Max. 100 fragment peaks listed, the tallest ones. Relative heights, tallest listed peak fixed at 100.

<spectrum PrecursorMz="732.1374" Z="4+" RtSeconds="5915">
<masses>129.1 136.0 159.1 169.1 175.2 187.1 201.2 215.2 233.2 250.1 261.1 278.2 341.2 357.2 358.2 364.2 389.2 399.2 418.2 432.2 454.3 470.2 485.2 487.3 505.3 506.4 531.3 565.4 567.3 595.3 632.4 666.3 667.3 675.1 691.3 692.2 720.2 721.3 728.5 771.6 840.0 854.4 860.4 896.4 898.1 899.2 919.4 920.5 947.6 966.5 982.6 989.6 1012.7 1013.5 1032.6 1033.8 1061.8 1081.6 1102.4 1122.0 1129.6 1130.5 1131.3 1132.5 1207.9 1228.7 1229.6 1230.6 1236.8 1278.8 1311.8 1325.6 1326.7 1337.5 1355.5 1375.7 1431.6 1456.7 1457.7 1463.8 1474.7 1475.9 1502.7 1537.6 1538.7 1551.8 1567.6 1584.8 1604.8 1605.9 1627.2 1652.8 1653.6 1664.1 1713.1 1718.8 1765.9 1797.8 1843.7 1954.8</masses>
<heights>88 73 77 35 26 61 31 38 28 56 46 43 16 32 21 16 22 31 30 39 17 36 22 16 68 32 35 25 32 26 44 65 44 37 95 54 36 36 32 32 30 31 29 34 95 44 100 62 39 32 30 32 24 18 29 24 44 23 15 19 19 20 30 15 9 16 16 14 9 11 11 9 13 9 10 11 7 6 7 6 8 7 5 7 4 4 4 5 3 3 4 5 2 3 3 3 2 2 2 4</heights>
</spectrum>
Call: VKELPVPAENMDKVEDVLDLWSGTLK
Estimated confidence: 99%
Modified residues: none
Formula: C131H213N31O42S
Monoisotopic mass: 2924.5205 Da
Error: -0.0 ppm
Intensity explained: 41%
Order not fixed by the main ion series: V1-E3, P7-K13, E15-D16, G23-K26
Assignments:
919.4 y8
898.1 b16++
691.3 y6
129.1 y1-H2O
159.1 immonium W
505.3 y5
666.3 b6
920.5 y8 M+1
692.2 y6 M+1
1061.8 b19++
947.6 b17++
470.2 b4
357.2 b3
567.3 b5
418.2 y4
1032.6 y9
1130.5 y20++
1122.0 y20-NH3++ or y20-H2O++
1229.6 y11-NH3
1228.7 y22++
487.3 y5-H2O
1230.6 y11-NH3 M+1
1375.7 y12
1474.7 y13
1457.7 y13-NH3
1475.9 y13 M+1
1456.7 y13-H2O
1584.8 y14-H2O

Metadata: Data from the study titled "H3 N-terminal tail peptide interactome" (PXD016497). organism=Xenopus laevis. Sample conditions: material: egg extract; extract: biotinylated H3.3 N-terminal tail peptide pull-down, streptavidin beads. The proteins underwent trypsin digestion. Spectra from Orbitrap Fusion, fragmentation method HCD. Fragments were measured at unit resolution, so match them within 0.5 m/z.